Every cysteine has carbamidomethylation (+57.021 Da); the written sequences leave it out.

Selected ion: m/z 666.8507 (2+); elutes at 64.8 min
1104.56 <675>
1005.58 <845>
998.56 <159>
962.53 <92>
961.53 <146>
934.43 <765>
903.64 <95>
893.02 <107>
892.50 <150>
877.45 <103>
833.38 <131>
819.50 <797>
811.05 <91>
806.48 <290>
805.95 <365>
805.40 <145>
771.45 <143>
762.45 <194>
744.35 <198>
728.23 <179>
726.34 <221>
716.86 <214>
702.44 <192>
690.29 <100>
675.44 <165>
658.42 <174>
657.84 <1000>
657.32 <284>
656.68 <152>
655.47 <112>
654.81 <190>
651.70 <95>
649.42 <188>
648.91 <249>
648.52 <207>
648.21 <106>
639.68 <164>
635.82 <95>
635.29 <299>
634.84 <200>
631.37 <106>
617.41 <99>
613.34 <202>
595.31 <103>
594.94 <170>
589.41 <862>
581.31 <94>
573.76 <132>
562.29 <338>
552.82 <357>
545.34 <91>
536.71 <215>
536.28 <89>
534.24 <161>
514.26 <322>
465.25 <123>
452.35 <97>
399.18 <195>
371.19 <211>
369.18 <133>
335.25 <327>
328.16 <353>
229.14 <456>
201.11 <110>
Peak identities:
m/z 657.84: precursor-H2O++
m/z 1005.58: y10
m/z 819.50: y8
m/z 934.43: y9
m/z 1104.56: y11
m/z 229.14: b2
m/z 552.82: y11++
m/z 328.16: b3
m/z 562.29: y5
m/z 335.25: y3
m/z 514.26: b5
m/z 371.19: a4
m/z 399.18: b4
m/z 762.45: y7
m/z 675.44: y6
m/z 998.56: b10
m/z 771.45: b8
m/z 201.11: a2
m/z 617.41: y12++
m/z 545.34: y5-NH3
Ranking:
1. VEVADGSINLSTK [0.99]
Modified residues: none
Chemical formula: C56H97N15O22
Theoretical neutral mass: 1331.6933 Da
Matched intensity: 49%
Cleavages seen: 9 of 12
Protein: S1 motif domain-containing protein (AB1Y20_001338, A0AB34K7I3)
Protein's organism: Prymnesium parvum
Order taken from the database: N9-L10, S11-K13

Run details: Sample species: Prymnesium parvum. Conditions of this sample: strain: 12B1; material: lyophilized cell pellet; extract: tryptic peptides (urea/SDS lysate). Protease used: trypsin. MS/MS on Orbitrap Fusion, fragmentation by CID. Fragment masses are of low resolution, good to about 0.5 m/z.